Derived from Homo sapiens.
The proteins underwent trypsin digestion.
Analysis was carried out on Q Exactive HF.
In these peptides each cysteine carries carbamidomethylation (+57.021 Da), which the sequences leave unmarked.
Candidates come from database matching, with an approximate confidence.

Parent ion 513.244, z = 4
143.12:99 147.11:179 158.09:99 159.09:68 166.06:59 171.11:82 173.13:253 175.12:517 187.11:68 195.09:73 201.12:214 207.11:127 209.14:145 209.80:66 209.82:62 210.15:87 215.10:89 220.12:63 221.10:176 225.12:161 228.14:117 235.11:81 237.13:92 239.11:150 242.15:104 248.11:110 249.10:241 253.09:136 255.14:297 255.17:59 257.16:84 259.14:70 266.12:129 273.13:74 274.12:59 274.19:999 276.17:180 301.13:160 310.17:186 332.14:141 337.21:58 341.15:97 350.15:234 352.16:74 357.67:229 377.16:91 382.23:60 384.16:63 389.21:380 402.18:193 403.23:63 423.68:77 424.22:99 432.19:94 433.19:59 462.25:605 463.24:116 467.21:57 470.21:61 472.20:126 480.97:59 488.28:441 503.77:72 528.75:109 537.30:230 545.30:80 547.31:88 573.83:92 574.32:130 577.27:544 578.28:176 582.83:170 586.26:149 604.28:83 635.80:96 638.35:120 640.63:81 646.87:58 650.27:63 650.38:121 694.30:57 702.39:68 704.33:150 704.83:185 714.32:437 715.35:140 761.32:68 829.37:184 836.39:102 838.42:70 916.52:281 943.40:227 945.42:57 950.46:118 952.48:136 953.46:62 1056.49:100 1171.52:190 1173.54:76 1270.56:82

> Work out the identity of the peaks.
175.12 is y1 | 276.17 is y2 | 462.25 is y3 | 577.27 is y4 | 714.32 is y5 | 357.67 is y5++ | 829.37 is y6 | 943.40 is y7 | 472.20 is y7++ | 1056.49 is y8 | 528.75 is y8++ | 1171.52 is y9 | 586.26 is y9++ | 1270.56 is y10 | 635.80 is y10++ | 704.33 is y11++ | 836.39 is y13++ | 242.15 is b2 | 158.09 is y1-NH3 | 259.14 is y2-NH3 | 225.12 is b2-NH3 | 159.09 is immonium W | 704.83 is y11++ M+1

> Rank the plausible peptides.
IQHTYHVDINDHDWTR
Probability: 0.99

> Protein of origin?
Semenogelin-2 (SEMG2, Q02383), residues 65 to 80.

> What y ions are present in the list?
y1, y2, y3, y4, y5, y6, y7, y8, y9, y10, y11 and y13.

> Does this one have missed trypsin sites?
Missed cleavages: none.

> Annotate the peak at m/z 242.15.
Peak m/z 242.15 -> b2: the first 2 residues (IQ), charge 1+.